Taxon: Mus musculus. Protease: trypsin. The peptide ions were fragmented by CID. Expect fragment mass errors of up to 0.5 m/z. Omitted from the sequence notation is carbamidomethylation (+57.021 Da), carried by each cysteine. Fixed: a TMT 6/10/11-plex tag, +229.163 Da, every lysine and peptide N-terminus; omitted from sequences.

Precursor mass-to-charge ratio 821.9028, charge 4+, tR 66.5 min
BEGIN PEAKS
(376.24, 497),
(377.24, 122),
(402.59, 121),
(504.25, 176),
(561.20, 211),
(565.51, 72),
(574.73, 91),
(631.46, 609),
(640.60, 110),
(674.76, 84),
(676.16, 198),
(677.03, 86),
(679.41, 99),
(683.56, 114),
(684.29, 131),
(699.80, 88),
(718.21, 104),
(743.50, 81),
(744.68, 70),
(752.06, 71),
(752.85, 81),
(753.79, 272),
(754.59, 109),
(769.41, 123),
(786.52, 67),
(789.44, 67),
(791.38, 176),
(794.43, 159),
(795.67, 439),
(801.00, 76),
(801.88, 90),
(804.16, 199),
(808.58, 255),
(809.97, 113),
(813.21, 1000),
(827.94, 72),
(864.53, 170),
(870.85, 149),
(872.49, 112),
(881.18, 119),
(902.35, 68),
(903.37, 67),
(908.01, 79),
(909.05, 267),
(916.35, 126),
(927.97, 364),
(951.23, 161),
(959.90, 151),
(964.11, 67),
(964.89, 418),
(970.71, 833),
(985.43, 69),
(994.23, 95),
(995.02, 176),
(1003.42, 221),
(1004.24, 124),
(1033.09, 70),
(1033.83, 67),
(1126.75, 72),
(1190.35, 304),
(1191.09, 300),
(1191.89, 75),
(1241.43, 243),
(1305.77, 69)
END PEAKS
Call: LGSETGSMSSISSAEQFHWQTQDGQK (very strong)
Modified residues: only the fixed ones; Elemental formula: C134[13C]8H220N36[15N]2O49S; Calculated mass: 3283.5821 Da; Precursor error: -0.0 ppm; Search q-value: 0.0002; Source protein: Catenin delta 2 (Ctnnd2, E9QKH8); Location: 85-110; Protein's organism: Mus musculus; Precursor neutral mass: 3283.582 Da; Residues the ladder does not order: L1-I11, A14-F17
Fragment assignments:
y1 376.24
y1 13C 377.24
y5^2 402.59
y2 504.25
y3 561.20
y4 676.16
y4 13C 677.03
b13-H2O^2 718.21
b14-H2O^2 753.79
y5 804.16
y13^2 916.35
y14^2 959.90
b17^2 964.89
y15^2 1003.42
b18^2 1033.83
b19^2 1126.75
b20^2 1190.35
b21^2 1241.43